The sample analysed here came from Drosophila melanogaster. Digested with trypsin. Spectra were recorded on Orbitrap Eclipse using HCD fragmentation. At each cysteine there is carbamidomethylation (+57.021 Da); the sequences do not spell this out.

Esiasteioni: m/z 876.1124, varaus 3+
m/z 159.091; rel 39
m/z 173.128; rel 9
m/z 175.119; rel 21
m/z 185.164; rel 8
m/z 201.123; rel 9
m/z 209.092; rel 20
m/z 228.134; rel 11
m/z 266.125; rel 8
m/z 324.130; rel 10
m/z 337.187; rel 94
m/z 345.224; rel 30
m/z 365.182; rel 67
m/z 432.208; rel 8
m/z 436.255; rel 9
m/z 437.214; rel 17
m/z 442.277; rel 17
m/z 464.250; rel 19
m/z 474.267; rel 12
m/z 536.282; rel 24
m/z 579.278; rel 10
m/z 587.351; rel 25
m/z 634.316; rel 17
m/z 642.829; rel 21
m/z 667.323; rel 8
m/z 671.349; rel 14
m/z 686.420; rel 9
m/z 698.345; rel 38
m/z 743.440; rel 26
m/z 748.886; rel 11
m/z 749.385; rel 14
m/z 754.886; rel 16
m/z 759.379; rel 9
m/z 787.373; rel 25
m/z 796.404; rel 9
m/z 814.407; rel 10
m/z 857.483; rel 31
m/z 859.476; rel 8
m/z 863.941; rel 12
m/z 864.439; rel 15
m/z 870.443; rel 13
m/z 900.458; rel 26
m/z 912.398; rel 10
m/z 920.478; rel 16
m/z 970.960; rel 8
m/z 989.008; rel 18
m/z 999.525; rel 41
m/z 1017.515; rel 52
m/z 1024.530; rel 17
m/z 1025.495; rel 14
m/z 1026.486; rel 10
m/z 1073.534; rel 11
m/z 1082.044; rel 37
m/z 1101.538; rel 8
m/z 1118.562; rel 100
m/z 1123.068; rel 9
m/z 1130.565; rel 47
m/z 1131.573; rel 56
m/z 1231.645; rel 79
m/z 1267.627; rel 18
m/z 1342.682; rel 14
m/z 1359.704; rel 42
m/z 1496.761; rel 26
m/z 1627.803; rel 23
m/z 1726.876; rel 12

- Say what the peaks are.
  175.119,y_1
345.224,y_3
474.267,y_4
587.351,y_5
686.420,y_6
743.440,y_7
857.483,y_8
1017.515,y_9
1118.562,y_10
1231.645,y_11
1359.704,y_12
1496.761,y_13
748.886,y_13(2+)
1627.803,y_14
814.407,y_14(2+)
1726.876,y_15
863.941,y_15(2+)
920.478,y_16(2+)
989.008,y_17(2+)
1024.530,y_18(2+)
1082.044,y_19(2+)
1131.573,y_20(2+)
209.092,b_2
365.182,b_4
464.250,b_5
579.278,b_6
787.373,b_8
900.458,b_9
999.525,b_10
1130.565,b_11
1267.627,b_12
634.316,b_12(2+)
698.345,b_13(2+)
754.886,b_14(2+)
970.960,b_18(2+)
1101.538,y_10-17
1342.682,y_12-17
671.349,y_12-18(2+)
1073.534,y_19-17(2+)
1123.068,y_20-17(2+)
796.404,b_15-18(2+)
337.187,a_4
436.255,a_5
759.379,a_8
870.443,precursor-17(3+)
266.125,int. HQ
324.130,int. DAH
437.214,int. DAHL
749.385,y_13(2+) M+1
864.439,y_15(2+) M+1

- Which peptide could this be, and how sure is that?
  [-17.0265]-QPGVVDAHLVMHQLTCNGVLEGIR
Assignment confidence: secure

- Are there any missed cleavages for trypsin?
  No.

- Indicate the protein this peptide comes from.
  Myosin heavy chain, muscle (Mhc, P05661), residues 681 to 704; the same sequence is also encoded elsewhere (other genes: 2).

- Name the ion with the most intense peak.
  The ion y_10 gives the peak at m/z 1118.562; it corresponds to the last 10 residues (TCNGVLEGIR), charge 1+.

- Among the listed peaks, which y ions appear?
  y1, y3, y4, y5, y6, y7, y8, y9, y10, y11, y12, y13, y14, y15, y16, y17, y18, y19 and y20.